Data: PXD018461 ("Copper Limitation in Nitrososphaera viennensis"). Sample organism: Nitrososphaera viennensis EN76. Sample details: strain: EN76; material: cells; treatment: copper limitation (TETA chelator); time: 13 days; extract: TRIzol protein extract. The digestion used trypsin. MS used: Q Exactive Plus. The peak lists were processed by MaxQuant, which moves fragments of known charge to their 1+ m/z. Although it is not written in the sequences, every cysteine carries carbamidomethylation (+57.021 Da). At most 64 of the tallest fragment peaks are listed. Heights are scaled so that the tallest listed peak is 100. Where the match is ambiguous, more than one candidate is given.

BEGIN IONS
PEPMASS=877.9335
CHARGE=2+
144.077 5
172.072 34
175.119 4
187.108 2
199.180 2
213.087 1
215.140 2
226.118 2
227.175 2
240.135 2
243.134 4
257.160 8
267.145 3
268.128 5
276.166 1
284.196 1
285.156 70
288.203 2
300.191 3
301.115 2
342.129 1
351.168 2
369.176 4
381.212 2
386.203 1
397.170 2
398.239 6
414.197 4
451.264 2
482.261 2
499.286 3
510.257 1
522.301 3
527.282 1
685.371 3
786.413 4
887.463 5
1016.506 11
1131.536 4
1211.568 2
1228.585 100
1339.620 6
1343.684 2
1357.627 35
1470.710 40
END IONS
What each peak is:
m/z 175.12: y1 +R
m/z 288.20: y2 +L
m/z 451.26: y3 +Y
m/z 522.30: y4 +A
m/z 685.37: y5 +Y
m/z 786.41: y6 +T
m/z 887.46: y7 +T
m/z 1016.51: y8 +E
m/z 1131.54: y9 +D
m/z 1228.59: y10 +P
m/z 1357.63: y11 +E
m/z 1470.71: y12 +I
m/z 172.07: b2 +NG
m/z 285.16: b3 +I
m/z 398.24: b4 +I
m/z 527.28: b5 +E
m/z 1211.57: y10-NH3
m/z 1339.62: y11-H2O
m/z 267.15: b3-H2O
m/z 268.13: b3-NH3
m/z 381.21: b4-NH3
m/z 510.26: b5-NH3
m/z 144.08: a2
m/z 257.16: a3
m/z 499.29: a5
m/z 199.18: int. II-CO
m/z 213.09: int. PD
m/z 215.14: int. IE-CO
m/z 227.18: int. II
m/z 243.13: int. IE
m/z 284.20: int. GII
m/z 342.13: int. EPD
Candidate: NGIIEPDETTYAYLR (confident, 99%)
Mods: none; Molecular formula: C78H119N19O27; Calculated monoisotopic mass: 1753.8523 Da; Precursor mass error: +0.1 ppm; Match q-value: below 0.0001; Species: Nitrososphaera viennensis; Neutral mass: 1753.852 Da